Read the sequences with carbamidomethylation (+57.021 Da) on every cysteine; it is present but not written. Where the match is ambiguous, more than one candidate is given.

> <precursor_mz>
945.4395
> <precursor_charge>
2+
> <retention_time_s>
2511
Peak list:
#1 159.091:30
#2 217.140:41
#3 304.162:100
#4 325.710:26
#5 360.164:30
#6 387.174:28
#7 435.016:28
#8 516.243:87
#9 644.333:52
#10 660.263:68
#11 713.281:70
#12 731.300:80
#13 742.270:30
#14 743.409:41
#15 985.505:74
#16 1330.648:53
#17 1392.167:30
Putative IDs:
1. MLDAEDMVNQVKPDER	fairly high, 90%
Calculated monoisotopic mass: 1888.8659 Da; Precursor mass error: -0.8 ppm; Explained intensity: 55%; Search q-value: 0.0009; Measured neutral mass: 1888.864 Da; Order taken from the database: M1-D3, A4-E5, D6-V8, N9-Q10, P13-D14, E15-R16
Peaks accounted for: y2 (304.162); y4 (516.243); y8 (985.505); y11 (1330.648); y5 (644.333); y6 (743.409); a2 (217.140); b3 (360.164)

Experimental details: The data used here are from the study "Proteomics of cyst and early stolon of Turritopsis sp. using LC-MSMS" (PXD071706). Conditions of this sample: organism: Turritopsis sp; material: early stolon; treatment: mechanical injury. Peptides were generated by digestion with trypsin. Instrument: LTQ Orbitrap, HCD.